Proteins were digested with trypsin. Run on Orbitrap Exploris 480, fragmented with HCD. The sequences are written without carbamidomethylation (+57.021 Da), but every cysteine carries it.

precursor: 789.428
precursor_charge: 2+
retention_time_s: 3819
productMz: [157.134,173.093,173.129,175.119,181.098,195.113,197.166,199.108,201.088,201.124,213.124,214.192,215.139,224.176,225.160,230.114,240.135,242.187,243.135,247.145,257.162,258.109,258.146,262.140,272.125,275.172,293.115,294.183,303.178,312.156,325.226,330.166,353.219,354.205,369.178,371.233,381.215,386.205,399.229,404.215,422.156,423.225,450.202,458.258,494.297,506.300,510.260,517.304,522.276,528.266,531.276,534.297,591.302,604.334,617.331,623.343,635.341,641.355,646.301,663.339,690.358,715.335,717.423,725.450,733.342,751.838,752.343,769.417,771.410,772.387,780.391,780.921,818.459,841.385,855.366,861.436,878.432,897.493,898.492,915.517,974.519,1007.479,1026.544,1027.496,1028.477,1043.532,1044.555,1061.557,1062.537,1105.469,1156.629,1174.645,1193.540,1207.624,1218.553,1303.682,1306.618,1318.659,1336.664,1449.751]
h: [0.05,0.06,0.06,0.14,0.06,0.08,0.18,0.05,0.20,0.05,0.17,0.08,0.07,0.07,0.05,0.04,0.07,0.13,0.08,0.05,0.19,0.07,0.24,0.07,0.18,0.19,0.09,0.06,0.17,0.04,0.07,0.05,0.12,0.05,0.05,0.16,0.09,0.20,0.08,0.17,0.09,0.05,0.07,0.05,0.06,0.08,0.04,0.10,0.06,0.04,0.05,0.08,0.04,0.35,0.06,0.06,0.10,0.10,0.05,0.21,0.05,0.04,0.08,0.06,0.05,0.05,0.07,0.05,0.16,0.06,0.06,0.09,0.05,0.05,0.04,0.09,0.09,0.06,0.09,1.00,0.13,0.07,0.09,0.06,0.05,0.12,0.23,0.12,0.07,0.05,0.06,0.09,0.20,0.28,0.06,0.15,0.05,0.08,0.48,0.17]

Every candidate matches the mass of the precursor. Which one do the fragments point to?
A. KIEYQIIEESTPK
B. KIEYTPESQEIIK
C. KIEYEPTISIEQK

C: KIEYEPTISIEQK. Counting the matched b and y ions gives 8 for A, 11 for B and 22 for C.

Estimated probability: 0.99
Peaks accounted for: 275.17 is y2, 404.22 is y3, 517.30 is y4, 604.33 is y5, 717.42 is y6, 818.46 is y7, 915.52 is y8, 458.26 is y8++, 1044.56 is y9, 1207.62 is y10, 1336.66 is y11, 1449.75 is y12, 242.19 is b2, 371.23 is b3, 534.30 is b4, 663.34 is b5, 861.44 is b7, 974.52 is b8, 1061.56 is b9, 531.28 is b9++, 1174.65 is b10, 1303.68 is b11, 257.16 is y2-H2O, 258.15 is y2-NH3, 386.21 is y3-H2O, 897.49 is y8-H2O, 898.49 is y8-NH3, 1026.54 is y9-H2O, 1318.66 is y11-H2O, 224.18 is b2-H2O, 225.16 is b2-NH3, 353.22 is b3-H2O, 354.21 is b3-NH3, 646.30 is b5-NH3, 1043.53 is b9-H2O, 522.28 is b9-H2O++, 1156.63 is b10-H2O, 214.19 is a2, 506.30 is a4, 635.34 is a5, 780.92 is precursor-NH3++, 173.13 is IS-CO internal, 181.10 is PT-H2O internal, 199.11 is PT internal, 201.12 is IS internal, 215.14 is TI internal, 230.11 is EQ-CO internal, 243.14 is IE internal, 258.11 is EQ internal, 293.12 is EY internal, 312.16 is SIE-H2O internal, 330.17 is SIE internal, 422.16 is EYE internal, 641.36 is PTISIE internal